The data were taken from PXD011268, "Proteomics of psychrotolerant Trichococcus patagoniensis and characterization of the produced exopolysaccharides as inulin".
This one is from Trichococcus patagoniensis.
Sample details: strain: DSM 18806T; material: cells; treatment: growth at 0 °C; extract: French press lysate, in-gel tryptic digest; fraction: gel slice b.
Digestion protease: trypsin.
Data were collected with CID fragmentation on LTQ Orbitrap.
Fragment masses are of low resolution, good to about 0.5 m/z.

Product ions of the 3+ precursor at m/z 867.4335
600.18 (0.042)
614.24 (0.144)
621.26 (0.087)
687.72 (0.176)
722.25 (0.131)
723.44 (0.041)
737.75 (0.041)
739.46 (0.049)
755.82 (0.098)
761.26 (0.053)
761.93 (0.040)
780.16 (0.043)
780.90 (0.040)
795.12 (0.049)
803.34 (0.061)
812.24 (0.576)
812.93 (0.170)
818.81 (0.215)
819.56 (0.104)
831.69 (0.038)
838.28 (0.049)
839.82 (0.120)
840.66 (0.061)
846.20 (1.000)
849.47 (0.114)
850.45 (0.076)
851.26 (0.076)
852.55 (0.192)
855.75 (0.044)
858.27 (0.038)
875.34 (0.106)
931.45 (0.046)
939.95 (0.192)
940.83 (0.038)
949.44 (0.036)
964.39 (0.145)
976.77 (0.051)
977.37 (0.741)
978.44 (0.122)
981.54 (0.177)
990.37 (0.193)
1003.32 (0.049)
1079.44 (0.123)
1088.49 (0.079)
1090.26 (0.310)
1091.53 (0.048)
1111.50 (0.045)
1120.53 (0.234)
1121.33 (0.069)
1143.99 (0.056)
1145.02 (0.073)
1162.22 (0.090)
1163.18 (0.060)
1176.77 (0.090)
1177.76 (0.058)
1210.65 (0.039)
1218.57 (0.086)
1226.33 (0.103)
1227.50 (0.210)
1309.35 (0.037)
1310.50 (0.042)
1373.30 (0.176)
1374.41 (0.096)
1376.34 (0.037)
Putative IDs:
1. TVRNYLDDLHFM(ox)DIETPYLTK (0.99)
Modified residues: oxidation on M12
Molecular formula: C117H178N28O37S
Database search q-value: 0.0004
Protein: Aspartate--tRNA ligase (aspS, A0A2T5IKC0)
Neutral mass: 2599.279 Da
Order not shown by the fragments: T1-D8, P17-Y18, T20-K21
Peak assignments: 614.24 b10^2 or y10^2; 621.26 y5; 687.72 b11^2 or y11^2; 722.25 y6; 723.44 y6 M+1; 755.82 y12^2; 761.26 b12^2; 812.24 y13^2; 818.81 b13^2 or b20^3; 875.34 b14^2; 939.95 b15^2; 964.39 y8; 977.37 b8; 978.44 b8 M+1; 981.54 b16-H2O^2; 990.37 b16^2; 1079.44 y9; 1090.26 b9; 1120.53 b18^2; 1176.77 b19^2; 1218.57 b20-H2O^2; 1226.33 y10; 1227.50 b10